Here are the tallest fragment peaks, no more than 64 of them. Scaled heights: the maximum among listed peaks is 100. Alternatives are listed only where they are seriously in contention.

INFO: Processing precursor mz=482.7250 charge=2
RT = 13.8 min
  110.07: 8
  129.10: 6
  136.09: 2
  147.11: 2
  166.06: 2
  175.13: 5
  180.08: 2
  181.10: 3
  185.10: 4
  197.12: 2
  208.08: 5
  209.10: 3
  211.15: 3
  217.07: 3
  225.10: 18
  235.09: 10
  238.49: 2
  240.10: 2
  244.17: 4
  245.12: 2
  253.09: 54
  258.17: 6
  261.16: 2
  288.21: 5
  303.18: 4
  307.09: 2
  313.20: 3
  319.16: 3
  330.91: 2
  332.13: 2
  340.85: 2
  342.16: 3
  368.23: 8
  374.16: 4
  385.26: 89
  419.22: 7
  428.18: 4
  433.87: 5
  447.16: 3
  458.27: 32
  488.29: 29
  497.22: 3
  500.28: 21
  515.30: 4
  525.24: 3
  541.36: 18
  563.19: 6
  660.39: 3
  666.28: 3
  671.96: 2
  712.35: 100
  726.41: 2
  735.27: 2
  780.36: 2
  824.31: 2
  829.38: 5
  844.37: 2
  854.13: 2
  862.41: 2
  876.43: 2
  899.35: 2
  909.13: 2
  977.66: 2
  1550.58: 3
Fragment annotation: 288.21 y(2)+, 385.26 y(3)+, 500.28 y(4)+, 712.35 y(6)+, 253.09 b(2)+, 368.23 y(3)-NH3+, 235.09 b(2)-H2O+, 332.13 b(3)-H2O+, 447.16 b(4)-H2O+, 225.10 a(2)+
Best candidate: DHPDDPVR(me)
Posterior probability: 85%
Modifications: methylation on R8; Formula: C40H61N13O15; Monoisotopic mass: 963.4410 Da; Error: -5.8 ppm; Intensity explained: 57%; Cleavages seen: 4 of 7; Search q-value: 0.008; Stretches of unproven order: D1-H2, P3-D4, V7-R8

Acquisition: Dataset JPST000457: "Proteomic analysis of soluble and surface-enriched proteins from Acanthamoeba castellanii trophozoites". The study profiles proteins of Acanthamoeba castellanii trophozoites to find candidates for immunodiagnosis and host infection. Soluble and surface-enriched protein fractions were separated by SDS-PAGE, and excised gel bands were analysed by LC-MS/MS. Cleaved with trypsin.